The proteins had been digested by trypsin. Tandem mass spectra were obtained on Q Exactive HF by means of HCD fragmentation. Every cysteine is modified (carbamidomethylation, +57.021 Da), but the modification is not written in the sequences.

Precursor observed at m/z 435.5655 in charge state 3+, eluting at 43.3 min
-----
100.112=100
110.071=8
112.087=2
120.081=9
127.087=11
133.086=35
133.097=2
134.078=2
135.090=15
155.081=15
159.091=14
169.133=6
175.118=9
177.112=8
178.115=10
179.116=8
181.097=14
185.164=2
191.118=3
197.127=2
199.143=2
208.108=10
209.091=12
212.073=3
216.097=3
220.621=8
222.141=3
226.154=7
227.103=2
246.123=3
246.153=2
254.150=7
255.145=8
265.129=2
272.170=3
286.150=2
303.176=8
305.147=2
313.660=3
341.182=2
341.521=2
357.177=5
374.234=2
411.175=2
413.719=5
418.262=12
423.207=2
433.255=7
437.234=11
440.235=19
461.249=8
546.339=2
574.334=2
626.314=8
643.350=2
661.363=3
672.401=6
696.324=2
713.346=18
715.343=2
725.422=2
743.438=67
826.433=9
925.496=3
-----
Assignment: LHDLISWHQR (prob. 40%) or LHDLIWSHQR (prob. 30%)
Two adjacent residues could be the other way round.
Observed mass: 1303.675 Da
Fragment assignments under the best match: 440.235 = y3, 713.346 = y5, 159.091 = immonium W, 175.118 = y1, 826.433 = y6, 626.314 = y4, 303.176 = y2, 220.621 = y3^2, 110.071 = immonium H, 461.249 = b4-H2O, 357.177 = y5^2, 413.719 = y6^2, 661.363 = b6-H2O, 313.660 = y4^2, 305.147 = y4-NH3^2, 696.324 = y5-NH3, 286.150 = y2-NH3, 574.334 = b5-H2O, 423.207 = y3-NH3, 112.087 = immonium R-NH3, 411.175 = internal SWH